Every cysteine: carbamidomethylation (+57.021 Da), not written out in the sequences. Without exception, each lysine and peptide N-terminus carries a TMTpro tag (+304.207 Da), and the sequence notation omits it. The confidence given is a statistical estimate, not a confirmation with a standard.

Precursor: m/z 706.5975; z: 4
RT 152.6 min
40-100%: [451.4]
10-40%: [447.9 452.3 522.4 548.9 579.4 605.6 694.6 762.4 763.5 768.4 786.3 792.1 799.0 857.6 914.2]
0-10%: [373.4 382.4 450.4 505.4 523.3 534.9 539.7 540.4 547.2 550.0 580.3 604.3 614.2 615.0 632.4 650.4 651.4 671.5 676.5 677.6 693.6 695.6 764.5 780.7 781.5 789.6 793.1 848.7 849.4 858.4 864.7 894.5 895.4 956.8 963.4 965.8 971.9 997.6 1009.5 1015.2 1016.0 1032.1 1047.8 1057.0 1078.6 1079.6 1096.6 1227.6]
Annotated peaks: 451.4 y1, 522.4 y2, 579.4 y3, 694.6 y4, 997.6 y7, 799.0 y12++, 650.4 b3, 763.5 b4, 894.5 b5, 447.9 b5++, 1009.5 b6, 1096.6 b7, 548.9 b7++, 1227.6 b8, 857.6 b12++, 914.2 b13++, 676.5 y4-H2O, 452.3 y1 isotope, 523.3 y2 isotope, 580.3 y3 isotope, 651.4 b3 isotope, 695.6 y4 isotope, 764.5 b4 isotope, 895.4 b5 isotope
Proposed sequence: LMTIMDSMNDQELDSTDGAK
How sure: confident, 99%
Lower-ranked matches: n/a
Modified residues: only the fixed ones | Elemental formula: C104[13C]14H197N25[15N]4O43S3 | Monoisotopic mass: 2822.3633 Da | Precursor mass error: -0.9 ppm | Matched intensity: 58% | Bond coverage: 12 of 19 | Neutral mass: 2822.361 Da

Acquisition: Sample organism: Homo sapiens. The sample was digested using trypsin. Peptides were fragmented with CID and the spectra were recorded on Orbitrap Eclipse. Expect fragment mass errors of up to 0.5 m/z.